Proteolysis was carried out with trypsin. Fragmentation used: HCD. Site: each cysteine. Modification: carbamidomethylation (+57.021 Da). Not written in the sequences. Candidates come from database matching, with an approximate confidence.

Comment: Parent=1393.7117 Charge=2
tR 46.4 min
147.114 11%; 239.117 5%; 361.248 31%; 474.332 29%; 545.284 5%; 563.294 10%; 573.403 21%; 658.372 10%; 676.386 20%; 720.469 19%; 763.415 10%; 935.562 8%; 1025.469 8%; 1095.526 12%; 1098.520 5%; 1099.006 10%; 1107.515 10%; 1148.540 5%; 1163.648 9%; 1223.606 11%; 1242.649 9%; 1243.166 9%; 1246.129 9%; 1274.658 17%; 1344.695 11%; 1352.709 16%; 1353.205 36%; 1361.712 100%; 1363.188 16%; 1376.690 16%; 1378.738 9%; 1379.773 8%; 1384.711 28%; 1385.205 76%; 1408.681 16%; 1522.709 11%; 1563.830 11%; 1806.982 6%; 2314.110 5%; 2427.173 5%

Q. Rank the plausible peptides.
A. HTGPGLLSM[+15.9949]ANQGQNTNNSQFVITLK
Confidence in the match: almost certain, 99%

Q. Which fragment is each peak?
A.
147.114,y_1+
239.117,b_2+
361.248,y_3+
474.332,y_4+
545.284,b_6-H2O+
563.294,b_6+
573.403,y_5+
658.372,b_7-H2O+
676.386,b_7+
720.469,y_6+
763.415,b_8+
935.562,y_8+
1025.469,b_20-NH3++
1095.526,b_11+
1098.520,b_21-H2O++
1099.006,b_21-NH3++
1107.515,b_21++
1148.540,b_22-NH3++
1163.648,y_10+
1223.606,b_12+
1242.649,y_24-CH4SO++
1246.129,y_23++
1274.658,y_24++
1361.712,y_12-NH3+
1378.738,y_12+
1384.711,parent-H2O++
1385.205,parent-NH3++
1408.681,b_14+
1522.709,b_15+
1563.830,y_14+

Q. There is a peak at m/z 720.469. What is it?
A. m/z 720.469 represents y_6+, namely the last 6 residues (FVITLK), charge 1+.

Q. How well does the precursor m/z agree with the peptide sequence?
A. The theoretical m/z is 1393.6981, which gives an error of +9.7 ppm.

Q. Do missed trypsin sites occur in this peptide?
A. No site was missed.

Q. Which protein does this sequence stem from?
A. E3 SUMO-protein ligase RanBP2 (RANBP2, P49792), residues 3152 to 3177.